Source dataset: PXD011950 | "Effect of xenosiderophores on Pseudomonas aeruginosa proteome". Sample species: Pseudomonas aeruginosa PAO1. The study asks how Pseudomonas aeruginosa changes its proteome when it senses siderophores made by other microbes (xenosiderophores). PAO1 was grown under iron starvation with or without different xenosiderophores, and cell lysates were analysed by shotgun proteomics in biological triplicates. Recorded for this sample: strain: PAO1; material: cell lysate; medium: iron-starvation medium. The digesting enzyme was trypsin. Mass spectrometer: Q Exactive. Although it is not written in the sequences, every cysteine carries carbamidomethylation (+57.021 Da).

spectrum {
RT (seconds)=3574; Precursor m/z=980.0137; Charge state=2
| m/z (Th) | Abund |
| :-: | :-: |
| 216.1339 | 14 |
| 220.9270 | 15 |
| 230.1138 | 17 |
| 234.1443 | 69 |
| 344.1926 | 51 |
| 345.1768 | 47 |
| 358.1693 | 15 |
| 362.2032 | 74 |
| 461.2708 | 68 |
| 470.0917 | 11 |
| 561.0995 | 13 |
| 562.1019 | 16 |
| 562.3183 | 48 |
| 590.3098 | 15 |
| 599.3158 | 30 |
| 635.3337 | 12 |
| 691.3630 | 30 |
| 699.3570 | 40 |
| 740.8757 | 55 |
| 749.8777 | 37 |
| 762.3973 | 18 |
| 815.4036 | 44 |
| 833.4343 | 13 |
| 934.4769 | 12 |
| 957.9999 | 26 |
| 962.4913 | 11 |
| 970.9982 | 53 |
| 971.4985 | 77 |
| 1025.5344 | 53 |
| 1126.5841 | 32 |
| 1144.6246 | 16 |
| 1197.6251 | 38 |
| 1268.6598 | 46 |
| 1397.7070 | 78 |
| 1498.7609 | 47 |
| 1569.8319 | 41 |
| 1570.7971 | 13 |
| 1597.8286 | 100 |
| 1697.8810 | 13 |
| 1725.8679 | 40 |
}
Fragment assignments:
b15 1597.83
b13 1397.71
prec-NH3++ 971.50
y3 362.20
y2 234.14
y4 461.27
b14-H2O++ 740.88
prec-H2O++ 971.00
b9 1025.53
y3-H2O 344.19
y5 562.32
b14 1498.76
y3-NH3 345.18
b12 1268.66
b7 815.40
a15 1569.83
b13++ 699.36
b16 1725.87
b11 1197.63
b14++ 749.88
b10 1126.58
y6 691.36
b11++ 599.32
y7 762.40
b2 230.11
y11 1144.62
b3 358.17
b11-H2O++ 590.31
y2-H2O 216.13
a16 1697.88
y8 833.43
y9 934.48
Peptide: TQQATREPLTAAETVQSK - 99%
Elemental formula: C81H139N25O31; Share of listed intensity explained: 92%; Backbone bonds with an ion: 11 of 17; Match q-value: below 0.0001; From protein: Aminoglycoside phosphotransferase domain-containing protein (PA4701, Q9HV96); Residues: 479-496; Organism: Pseudomonas aeruginosa; Neutral mass: 1958.013 Da; Residues the ladder does not order: T1-Q2, A4-E7, P8-L9, S17-K18